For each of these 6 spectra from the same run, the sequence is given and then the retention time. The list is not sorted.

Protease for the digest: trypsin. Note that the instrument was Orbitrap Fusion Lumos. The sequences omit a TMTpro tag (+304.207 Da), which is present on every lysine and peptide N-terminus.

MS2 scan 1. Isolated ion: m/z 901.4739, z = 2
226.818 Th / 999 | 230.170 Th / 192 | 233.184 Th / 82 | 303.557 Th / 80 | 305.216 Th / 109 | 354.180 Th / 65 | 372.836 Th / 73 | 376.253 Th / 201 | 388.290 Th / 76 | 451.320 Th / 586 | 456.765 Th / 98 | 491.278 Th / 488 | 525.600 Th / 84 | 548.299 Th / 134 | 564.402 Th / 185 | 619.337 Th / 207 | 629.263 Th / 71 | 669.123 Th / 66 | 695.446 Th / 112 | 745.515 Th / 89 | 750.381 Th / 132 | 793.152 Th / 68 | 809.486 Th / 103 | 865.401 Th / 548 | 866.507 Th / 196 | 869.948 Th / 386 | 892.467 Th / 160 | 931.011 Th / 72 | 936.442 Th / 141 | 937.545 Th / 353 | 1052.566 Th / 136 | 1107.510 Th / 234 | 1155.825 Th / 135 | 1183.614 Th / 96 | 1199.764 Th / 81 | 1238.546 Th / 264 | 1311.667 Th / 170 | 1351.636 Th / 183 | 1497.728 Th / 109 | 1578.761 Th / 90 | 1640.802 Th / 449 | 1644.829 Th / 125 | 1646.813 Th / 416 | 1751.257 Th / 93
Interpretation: ADGAMDAGNMLK 99%
What each peak is:
* 451.32 = y1
* 564.40 = y2
* 695.45 = y3
* 809.49 = y4
* 866.51 = y5
* 937.55 = y6
* 1052.57 = y7
* 1183.61 = y8
* 1311.67 = y10
* 376.25 = b1
* 491.28 = b2
* 548.30 = b3
* 619.34 = b4
* 750.38 = b5
* 865.40 = b6
* 936.44 = b7
* 1107.51 = b9
* 1238.55 = b10
* 1351.64 = b11
* 892.47 = prec-H2O^2+
* 305.22 = cleaved tag
Elution time: 63.3 minutes

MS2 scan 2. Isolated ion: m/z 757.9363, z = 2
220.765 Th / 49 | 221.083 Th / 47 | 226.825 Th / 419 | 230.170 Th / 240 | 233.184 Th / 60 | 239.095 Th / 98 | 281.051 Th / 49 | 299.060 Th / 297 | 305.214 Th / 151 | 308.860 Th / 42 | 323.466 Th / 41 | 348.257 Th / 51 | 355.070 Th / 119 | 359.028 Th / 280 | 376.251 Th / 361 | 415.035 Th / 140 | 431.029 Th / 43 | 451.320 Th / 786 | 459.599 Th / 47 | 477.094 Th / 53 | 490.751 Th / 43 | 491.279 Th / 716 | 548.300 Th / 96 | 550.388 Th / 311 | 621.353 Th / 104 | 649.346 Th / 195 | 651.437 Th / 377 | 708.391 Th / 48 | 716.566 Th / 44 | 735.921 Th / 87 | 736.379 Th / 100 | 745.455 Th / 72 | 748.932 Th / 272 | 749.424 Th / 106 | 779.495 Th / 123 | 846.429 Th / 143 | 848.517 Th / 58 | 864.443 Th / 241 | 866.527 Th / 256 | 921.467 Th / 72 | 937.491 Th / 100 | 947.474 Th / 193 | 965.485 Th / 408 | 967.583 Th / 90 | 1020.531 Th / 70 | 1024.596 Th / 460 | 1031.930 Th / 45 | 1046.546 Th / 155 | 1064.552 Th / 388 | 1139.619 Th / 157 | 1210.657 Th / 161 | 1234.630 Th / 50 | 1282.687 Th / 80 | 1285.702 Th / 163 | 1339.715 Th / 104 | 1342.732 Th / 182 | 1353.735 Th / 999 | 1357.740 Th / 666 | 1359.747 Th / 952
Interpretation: AN(deam)GTSQTVK 99%
What each peak is:
* 451.32 = y1
* 550.39 = y2
* 651.44 = y3
* 779.50 = y4
* 866.53 = y5
* 967.58 = y6
* 1024.60 = y7
* 1139.62 = y8
* 376.25 = b1
* 491.28 = b2
* 548.30 = b3
* 649.35 = b4
* 736.38 = b5
* 864.44 = b6
* 965.49 = b7
* 1064.55 = b8
* 848.52 = y5-H2O
* 846.43 = b6-H2O
* 947.47 = b7-H2O
* 1046.55 = b8-H2O
* 348.26 = a1
* 621.35 = a4
* 937.49 = a7
* 748.93 = prec-H2O^2+
* 749.42 = prec-NH3^2+
* 305.21 = cleaved tag
Elution time: 37.3 minutes

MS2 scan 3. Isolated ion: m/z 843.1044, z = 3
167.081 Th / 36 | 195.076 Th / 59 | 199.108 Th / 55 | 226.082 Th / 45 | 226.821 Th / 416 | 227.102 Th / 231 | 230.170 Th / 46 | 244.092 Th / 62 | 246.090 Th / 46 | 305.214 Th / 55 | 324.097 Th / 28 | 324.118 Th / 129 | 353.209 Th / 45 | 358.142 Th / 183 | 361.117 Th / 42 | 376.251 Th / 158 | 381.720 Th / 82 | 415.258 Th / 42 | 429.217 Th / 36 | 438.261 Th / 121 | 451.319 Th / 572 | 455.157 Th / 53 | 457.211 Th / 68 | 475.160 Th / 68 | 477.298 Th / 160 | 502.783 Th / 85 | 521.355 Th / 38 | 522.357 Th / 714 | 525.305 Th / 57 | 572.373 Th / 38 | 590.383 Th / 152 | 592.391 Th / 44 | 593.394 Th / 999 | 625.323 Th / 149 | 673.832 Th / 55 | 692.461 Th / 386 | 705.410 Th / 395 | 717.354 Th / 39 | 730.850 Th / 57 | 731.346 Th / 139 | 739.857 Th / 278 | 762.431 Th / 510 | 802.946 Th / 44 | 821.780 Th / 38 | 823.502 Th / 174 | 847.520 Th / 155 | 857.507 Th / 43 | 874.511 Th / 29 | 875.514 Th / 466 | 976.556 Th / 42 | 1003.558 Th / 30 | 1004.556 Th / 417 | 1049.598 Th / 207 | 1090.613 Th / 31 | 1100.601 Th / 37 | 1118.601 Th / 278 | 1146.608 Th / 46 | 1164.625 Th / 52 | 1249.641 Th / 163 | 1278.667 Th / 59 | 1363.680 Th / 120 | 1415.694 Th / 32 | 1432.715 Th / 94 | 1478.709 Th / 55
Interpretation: ATIDGLENMNS(fo)PEMVAAK 90%
What each peak is:
* 451.32 = y1
* 522.36 = y2
* 593.39 = y3
* 692.46 = y4
* 823.50 = y5
* 1049.60 = y7
* 525.31 = y7^2+
* 1164.63 = y8
* 1278.67 = y9
* 376.25 = b1
* 477.30 = b2
* 590.38 = b3
* 705.41 = b4
* 762.43 = b5
* 875.51 = b6
* 1004.56 = b7
* 1118.60 = b8
* 1249.64 = b9
* 1363.68 = b10
* 1478.71 = b11
* 1146.61 = y8-H2O
* 572.37 = b3-H2O
* 857.51 = b6-H2O
* 847.52 = a6
* 976.56 = a7
* 199.11 = internal PE-CO
* 226.08 = internal EN-H2O
* 227.10 = internal PE
* 244.09 = internal EN
* 246.09 = internal NM
* 358.14 = internal PEM
* 361.12 = internal MNS(fo)
* 457.21 = internal PEMV
* 475.16 = internal NMNS(fo)
* 305.21 = cleaved tag
Elution time: 76.7 minutes

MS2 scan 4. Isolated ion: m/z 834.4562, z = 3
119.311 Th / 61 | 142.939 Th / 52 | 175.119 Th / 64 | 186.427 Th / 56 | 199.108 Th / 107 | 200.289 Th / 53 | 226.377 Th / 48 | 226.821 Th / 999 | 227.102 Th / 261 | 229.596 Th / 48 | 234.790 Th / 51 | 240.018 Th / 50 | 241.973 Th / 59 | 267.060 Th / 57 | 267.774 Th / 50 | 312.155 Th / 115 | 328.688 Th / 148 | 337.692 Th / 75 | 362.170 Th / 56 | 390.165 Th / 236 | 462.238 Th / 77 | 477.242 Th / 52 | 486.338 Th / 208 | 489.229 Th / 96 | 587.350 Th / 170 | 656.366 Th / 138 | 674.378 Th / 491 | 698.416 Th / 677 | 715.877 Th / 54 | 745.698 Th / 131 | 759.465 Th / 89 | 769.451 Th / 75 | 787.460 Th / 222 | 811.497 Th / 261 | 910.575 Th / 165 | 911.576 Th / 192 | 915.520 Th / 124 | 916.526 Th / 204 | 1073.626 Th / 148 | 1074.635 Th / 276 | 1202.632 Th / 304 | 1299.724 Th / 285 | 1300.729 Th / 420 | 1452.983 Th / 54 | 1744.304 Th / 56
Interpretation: PGQSIQTGEPEYVIPDVLVR 99%
What each peak is:
* 175.12 = y1
* 486.34 = y4
* 698.42 = y6
* 811.50 = y7
* 910.58 = y8
* 1073.63 = y9
* 1299.72 = y11
* 587.35 = b3
* 674.38 = b4
* 787.46 = b5
* 915.52 = b6
* 1202.63 = b9
* 656.37 = b4-H2O
* 769.45 = b5-H2O
* 759.47 = a5
* 199.11 = internal EP-CO
* 227.10 = internal EP
* 312.16 = internal PDV
* 390.17 = internal PEY
* 911.58 = y8 iso1
* 1300.73 = y11 iso1
Elution time: 83.7 minutes

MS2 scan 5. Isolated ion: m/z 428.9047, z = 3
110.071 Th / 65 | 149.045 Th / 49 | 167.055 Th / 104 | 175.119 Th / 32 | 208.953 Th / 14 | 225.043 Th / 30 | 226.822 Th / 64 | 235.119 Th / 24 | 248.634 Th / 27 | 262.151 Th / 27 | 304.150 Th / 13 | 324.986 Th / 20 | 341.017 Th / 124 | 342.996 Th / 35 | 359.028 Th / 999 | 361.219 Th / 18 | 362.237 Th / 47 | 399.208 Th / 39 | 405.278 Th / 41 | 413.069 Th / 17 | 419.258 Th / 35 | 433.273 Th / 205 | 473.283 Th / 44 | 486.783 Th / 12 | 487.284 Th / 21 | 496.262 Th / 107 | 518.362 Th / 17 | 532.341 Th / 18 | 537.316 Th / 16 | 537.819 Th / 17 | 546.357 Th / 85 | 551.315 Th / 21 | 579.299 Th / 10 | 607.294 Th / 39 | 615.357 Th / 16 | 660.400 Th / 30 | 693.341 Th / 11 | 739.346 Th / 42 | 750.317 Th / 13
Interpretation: GAINT(fo)PHSR 90%
What each peak is:
* 175.12 = y1
* 262.15 = y2
* 399.21 = y3
* 496.26 = y4
* 248.63 = y4^2+
* 739.35 = y6
* 362.24 = b1
* 433.27 = b2
* 546.36 = b3
* 660.40 = b4
* 607.29 = y5-H2O
* 304.15 = y5-H2O^2+
* 405.28 = a2
* 518.36 = a3
* 110.07 = imm. H
Elution time: 31.9 minutes

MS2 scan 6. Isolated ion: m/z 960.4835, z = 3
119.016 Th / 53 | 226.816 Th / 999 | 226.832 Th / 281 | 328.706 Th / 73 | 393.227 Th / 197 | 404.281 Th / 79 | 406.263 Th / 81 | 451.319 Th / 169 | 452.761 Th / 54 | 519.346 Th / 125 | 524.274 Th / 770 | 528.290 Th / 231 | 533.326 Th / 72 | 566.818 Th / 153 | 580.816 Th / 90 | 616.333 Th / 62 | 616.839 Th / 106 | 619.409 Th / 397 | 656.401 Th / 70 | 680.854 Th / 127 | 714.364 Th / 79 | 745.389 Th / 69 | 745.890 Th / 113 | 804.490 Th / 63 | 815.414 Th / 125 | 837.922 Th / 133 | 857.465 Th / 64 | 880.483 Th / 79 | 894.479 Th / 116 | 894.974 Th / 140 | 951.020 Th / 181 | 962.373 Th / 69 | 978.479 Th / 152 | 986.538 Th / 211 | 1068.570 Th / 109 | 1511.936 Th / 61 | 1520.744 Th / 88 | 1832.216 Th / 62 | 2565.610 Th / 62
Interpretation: TLHEFDIAEANENIYTWPQGAR 99%
What each peak is:
* 528.29 = y5
* 714.36 = y6
* 815.41 = y7
* 978.48 = y8
* 406.26 = b1
* 519.35 = b2
* 656.40 = b3
* 328.71 = b3^2+
* 393.23 = b4^2+
* 524.27 = b6^2+
* 580.82 = b7^2+
* 616.33 = b8^2+
* 680.85 = b9^2+
* 837.92 = b12^2+
Elution time: 78.5 minutes